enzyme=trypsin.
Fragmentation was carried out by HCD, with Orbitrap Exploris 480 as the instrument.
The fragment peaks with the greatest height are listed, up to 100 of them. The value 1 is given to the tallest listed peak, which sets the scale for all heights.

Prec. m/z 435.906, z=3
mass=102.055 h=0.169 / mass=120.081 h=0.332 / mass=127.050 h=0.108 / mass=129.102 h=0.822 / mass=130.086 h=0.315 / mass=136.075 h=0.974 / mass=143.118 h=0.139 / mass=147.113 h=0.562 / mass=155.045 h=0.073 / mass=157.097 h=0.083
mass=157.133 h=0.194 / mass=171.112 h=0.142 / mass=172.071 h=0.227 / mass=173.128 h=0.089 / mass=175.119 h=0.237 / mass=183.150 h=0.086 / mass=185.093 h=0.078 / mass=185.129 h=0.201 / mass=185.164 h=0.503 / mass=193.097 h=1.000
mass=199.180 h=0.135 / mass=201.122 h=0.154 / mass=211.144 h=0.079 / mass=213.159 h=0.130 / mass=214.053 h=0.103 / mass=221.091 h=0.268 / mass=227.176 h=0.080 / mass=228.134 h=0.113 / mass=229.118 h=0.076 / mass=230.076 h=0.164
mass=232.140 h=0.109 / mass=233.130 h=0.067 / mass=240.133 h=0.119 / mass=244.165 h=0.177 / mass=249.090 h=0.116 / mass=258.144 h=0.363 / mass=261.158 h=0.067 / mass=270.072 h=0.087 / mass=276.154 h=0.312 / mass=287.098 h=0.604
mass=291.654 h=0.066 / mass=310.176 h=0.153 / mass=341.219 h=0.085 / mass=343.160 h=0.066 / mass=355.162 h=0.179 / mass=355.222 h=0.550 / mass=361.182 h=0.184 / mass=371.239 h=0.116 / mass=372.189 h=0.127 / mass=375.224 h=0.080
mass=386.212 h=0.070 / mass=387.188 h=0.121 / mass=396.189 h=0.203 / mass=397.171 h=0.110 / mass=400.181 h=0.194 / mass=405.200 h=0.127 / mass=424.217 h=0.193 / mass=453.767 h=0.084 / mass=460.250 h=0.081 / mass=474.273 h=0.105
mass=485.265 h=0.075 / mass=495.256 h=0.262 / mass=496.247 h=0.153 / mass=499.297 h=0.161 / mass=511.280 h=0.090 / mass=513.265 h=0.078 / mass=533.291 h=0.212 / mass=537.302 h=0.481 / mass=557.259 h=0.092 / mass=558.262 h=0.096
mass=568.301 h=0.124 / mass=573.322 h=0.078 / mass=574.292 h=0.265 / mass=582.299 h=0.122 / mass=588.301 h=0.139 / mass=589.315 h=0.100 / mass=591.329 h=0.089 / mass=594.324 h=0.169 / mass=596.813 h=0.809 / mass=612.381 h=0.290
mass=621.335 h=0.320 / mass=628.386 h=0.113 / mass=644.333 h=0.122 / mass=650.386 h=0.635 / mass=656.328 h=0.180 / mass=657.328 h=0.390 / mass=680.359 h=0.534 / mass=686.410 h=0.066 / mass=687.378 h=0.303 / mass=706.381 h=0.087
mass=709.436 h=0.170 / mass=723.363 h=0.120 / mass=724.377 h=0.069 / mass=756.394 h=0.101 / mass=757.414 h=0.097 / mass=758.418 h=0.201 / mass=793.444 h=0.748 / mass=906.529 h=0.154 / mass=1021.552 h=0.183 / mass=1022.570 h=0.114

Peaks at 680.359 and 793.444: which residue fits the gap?
The gap comes to 113.085. The residue that fits is leucine or isoleucine (L/I), residue mass 113.084.

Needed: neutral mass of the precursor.
M = (m/z − 1.00728) × 3 = 1304.696 Da.

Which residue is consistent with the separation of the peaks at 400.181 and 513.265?
Difference 113.084, in line with leucine or isoleucine (L/I) (residue mass 113.084).

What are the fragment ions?
147.113,y1
276.154,y2
405.200,y3
533.291,y4
680.359,y5
793.444,y6
906.529,y7
453.767,y7^2+
1021.552,y8
511.280,y8^2+
568.301,y9^2+
596.813,y10^2+
171.112,b2
400.181,b4
513.265,b5
129.102,y1-H2O
130.086,y1-NH3
258.144,y2-H2O
387.188,y3-H2O
588.301,y10-NH3^2+
495.256,b5-H2O
756.394,b7-NH3
143.118,a2
372.189,a4
287.098,int(GND)
343.160,int(NDI)
102.055,immonium E
120.081,immonium F

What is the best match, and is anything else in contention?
{"IGNDILFKEEK": 0.99}

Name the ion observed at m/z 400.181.
m/z: 400.181 | Ion: b4 | Description: the first 4 residues (IGND), charge 1+

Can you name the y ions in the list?
y1, y2, y3, y4, y5, y6, y7, y8, y9 and y10.